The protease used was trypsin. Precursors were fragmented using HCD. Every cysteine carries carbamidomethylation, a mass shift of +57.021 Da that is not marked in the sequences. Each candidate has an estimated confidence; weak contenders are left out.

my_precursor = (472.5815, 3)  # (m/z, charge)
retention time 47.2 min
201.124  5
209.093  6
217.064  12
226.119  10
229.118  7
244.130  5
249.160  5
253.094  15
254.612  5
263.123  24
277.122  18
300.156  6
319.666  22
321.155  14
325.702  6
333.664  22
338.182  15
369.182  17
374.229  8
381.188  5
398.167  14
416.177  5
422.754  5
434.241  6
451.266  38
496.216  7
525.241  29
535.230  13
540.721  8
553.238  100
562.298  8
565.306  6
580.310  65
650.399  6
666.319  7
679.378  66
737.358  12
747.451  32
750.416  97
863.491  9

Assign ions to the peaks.
201.12: internal VE-CO
229.12: internal VE
244.13: internal DK
253.09: internal DH
277.12: b(5) 2+
300.16: internal AVE
321.16: y(2)-NH3
333.66: b(6) 2+
338.18: y(2)
369.18: b(7) 2+
381.19: internal KDH
398.17: b(4)-H2O
416.18: b(4)
434.24: y(3)-NH3
451.27: y(3)
496.22: internal DKDH
525.24: a(5)
535.23: b(5)-H2O
553.24: b(5)
562.30: y(4)-H2O
580.31: y(4)
666.32: b(6)
679.38: y(5)
737.36: b(7)
750.42: y(6)
863.49: y(7)

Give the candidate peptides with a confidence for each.
GDKDHIAVELYR (0.99)

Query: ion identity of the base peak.
Ion b(5) is the peak at m/z 553.238: the first 5 residues (GDKDH), charge 1+.

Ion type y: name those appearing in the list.
y2, y3, y4, y5, y6 and y7.

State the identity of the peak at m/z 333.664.
The peak at m/z 333.664 is assigned to b(6) 2+, which represents the first 6 residues (GDKDHI), charge 2+.

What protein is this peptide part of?
Slit homolog 2 protein (SLIT2, O94813), residues 1201 to 1212.